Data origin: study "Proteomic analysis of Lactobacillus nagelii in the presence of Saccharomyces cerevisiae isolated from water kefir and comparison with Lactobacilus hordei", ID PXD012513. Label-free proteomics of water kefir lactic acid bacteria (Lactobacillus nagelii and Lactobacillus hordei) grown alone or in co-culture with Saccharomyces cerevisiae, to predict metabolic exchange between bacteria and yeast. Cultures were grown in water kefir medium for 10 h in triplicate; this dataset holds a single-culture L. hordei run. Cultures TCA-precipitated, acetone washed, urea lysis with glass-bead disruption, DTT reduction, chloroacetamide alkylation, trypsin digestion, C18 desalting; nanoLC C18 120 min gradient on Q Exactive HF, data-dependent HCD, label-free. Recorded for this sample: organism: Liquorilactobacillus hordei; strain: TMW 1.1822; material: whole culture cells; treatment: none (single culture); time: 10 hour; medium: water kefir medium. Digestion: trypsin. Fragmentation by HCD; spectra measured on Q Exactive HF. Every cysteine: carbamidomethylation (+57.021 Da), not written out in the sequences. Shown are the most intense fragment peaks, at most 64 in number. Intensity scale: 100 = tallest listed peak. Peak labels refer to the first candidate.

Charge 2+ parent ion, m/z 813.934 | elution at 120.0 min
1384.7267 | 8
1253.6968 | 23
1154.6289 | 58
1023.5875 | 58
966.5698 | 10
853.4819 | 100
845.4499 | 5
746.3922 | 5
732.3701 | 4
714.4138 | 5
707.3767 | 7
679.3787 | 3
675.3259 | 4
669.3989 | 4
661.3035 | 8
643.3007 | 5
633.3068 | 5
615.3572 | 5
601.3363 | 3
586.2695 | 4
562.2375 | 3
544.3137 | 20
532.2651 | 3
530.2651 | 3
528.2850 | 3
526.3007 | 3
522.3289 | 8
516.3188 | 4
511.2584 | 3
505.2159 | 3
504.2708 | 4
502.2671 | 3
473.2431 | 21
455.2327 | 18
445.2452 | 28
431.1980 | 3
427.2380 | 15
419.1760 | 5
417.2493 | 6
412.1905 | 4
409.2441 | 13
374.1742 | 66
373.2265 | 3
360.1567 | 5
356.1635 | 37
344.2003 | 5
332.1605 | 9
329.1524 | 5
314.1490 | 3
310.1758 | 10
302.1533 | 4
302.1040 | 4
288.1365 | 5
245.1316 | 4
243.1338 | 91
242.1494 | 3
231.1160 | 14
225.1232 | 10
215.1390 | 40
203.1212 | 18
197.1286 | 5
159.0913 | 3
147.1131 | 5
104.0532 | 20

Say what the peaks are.
104.0532 immonium M; 147.1131 y1; 203.1212 MV-CO internal; 215.1390 a2; 225.1232 b2-H2O; 231.1160 MV internal; 243.1338 b2; 245.1316 LM internal; 288.1365 VMG internal; 302.1533 MGI internal; 310.1758 y2; 314.1490 PSF-H2O internal; 332.1605 PSF internal; 344.2003 LMV internal; 356.1635 b3-H2O; 374.1742 b3; 409.2441 y3; 419.1760 MVMG internal; 445.2452 a4; 455.2327 b4-H2O; 473.2431 b4; 522.3289 y4; 544.3137 PSFIV internal; 586.2695 b5-H2O; 633.3068 a6; 643.3007 b6-H2O; 661.3035 b6; 669.3989 y5; 707.3767 PSFIVY internal; 853.4819 y7; 966.5698 y8; 1023.5875 y9; 1154.6289 y10; 1253.6968 y11; 1384.7267 y12

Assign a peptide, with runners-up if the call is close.
ELMVMGIPSFIVYK
Reliability: high
Other possibilities: n/a

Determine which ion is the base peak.
The m/z 853.4819 peak is y7, meaning the last 7 residues (PSFIVYK), charge 1+.